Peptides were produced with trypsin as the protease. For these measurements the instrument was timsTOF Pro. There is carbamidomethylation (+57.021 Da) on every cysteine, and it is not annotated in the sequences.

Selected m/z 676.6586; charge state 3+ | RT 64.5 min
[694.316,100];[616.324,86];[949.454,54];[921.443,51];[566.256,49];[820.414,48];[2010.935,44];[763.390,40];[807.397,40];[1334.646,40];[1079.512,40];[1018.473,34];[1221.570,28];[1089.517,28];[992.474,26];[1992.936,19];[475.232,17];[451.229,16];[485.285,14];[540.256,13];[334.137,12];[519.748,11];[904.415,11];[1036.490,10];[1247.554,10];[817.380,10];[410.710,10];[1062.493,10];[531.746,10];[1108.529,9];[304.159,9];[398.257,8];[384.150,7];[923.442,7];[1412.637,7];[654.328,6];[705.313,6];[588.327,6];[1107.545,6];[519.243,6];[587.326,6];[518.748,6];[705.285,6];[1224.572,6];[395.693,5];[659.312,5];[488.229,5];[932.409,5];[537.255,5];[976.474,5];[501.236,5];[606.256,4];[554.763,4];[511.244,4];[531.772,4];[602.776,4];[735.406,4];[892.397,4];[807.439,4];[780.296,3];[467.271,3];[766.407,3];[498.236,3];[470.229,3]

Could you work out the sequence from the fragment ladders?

Neutral precursor mass: 2026.954 Da, from m/z 676.6586 at charge 3+.

y ions read from the C-terminal end; the starting point is water plus a proton (19.018):
y2 304.159: +285.141 = perhaps E + R, or V + W (order unknown)
y3 451.229: +147.070 = F
y4 566.256: +115.027 = D
y5 694.316: +128.060 = Q
y6 807.397: +113.081 = L/I
y7 921.443: +114.046 = N
y8 992.474: +71.031 = A
y9 1079.512: +87.038 = S
y 1412.637: +333.125 = perhaps M(+15.99) + W (order unknown)
MH+ exceeds the last y ion by 615.32, corresponding to a gap (residues unknown)

With a proton (1.007) as the starting point, the b ladder from the N-terminus reads:
b 398.257: +397.250 = a gap (residues unknown)
b 485.285: +87.028 = S
b 616.324: +131.039 = M
b 763.390: +147.066 = F
b 820.414: +57.024 = G
b 949.454: +129.040 = E
b 1036.490: +87.036 = S
b 1221.570: +185.080 = perhaps A + N, or G + Q (order unknown)
b 1334.646: +113.076 = L/I

So far the sequence reads <gap 397.250>SMFGESANLQDF<gap 285.141>, with masses in place of the unread parts. L = Leu or Ile.

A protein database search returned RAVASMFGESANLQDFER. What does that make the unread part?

397.250: RAVA, 397.244 by calculation
285.141: ER, 285.144 by calculation
Its calculated mass is 2026.953 Da, and the precursor gives 2026.954.

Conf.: 99%
Fragment annotation:
| m/z | ion |
|---|---|
| 304.159 | y2 |
| 451.229 | y3 |
| 566.256 | y4 |
| 694.316 | y5 |
| 807.397 | y6 |
| 921.443 | y7 |
| 992.474 | y8 |
| 1079.512 | y9 |
| 540.256 | y9(2+) |
| 1412.637 | y12 |
| 398.257 | b4 |
| 485.285 | b5 |
| 616.324 | b6 |
| 763.390 | b7 |
| 820.414 | b8 |
| 410.710 | b8(2+) |
| 949.454 | b9 |
| 475.232 | b9(2+) |
| 1036.490 | b10 |
| 518.748 | b10(2+) |
| 1221.570 | b12 |
| 1334.646 | b13 |
| 395.693 | y6-17(2+) |
| 904.415 | y7-17 |
| 488.229 | y8-17(2+) |
| 1062.493 | y9-17 |
| 531.746 | y9-17(2+) |
| 1247.554 | y11-18 |
| 892.397 | y16-17(2+) |
| 467.271 | b5-18 |
| 1018.473 | b10-18 |
| 1089.517 | b11-18 |
| 602.776 | b12-17(2+) |
| 659.312 | b13-17(2+) |
| 588.327 | a6 |
| 334.137 | internal-FGE |